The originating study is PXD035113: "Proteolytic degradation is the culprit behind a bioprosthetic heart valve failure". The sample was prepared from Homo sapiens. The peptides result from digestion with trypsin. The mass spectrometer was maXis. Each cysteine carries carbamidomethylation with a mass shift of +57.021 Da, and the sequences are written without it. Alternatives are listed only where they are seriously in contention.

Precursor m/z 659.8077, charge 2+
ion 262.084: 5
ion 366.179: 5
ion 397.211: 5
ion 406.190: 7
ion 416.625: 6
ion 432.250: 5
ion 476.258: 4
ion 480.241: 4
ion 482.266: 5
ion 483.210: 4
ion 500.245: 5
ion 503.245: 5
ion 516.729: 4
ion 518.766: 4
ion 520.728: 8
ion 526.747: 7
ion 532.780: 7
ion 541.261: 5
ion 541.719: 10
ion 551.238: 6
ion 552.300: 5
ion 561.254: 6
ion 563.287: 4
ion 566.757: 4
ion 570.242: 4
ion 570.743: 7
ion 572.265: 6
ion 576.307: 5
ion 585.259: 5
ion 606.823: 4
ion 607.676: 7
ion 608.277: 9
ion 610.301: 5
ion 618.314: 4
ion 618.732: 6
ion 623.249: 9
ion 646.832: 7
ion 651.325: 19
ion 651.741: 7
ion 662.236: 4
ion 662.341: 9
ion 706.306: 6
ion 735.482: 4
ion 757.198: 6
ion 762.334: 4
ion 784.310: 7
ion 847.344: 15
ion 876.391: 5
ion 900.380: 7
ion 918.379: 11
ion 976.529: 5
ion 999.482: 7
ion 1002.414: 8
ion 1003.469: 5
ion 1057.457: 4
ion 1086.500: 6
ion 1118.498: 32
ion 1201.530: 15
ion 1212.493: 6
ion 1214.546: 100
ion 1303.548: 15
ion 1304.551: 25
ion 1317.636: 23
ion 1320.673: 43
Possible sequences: {"VTTVASHTSDSDV": 0.99}
PTMs: none
Chemical formula: C53H87N15O24
Calculated monoisotopic mass: 1317.6048 Da
Mass error: -3.0 ppm
Bond coverage: 7 of 12
From protein: Clusterin (CLU, P10909)
Observed mass: 1317.601 Da
Order taken from the database: V1-T2, T3-V4, S6-H7, T8-D10
Fragment matches: 1118.498 y11+, 847.344 y8+, 1201.530 b12+, 918.379 y9+, 623.249 y6+, 900.380 y9-H2O+, 999.482 b10+, 1086.500 b11+, 500.245 b10++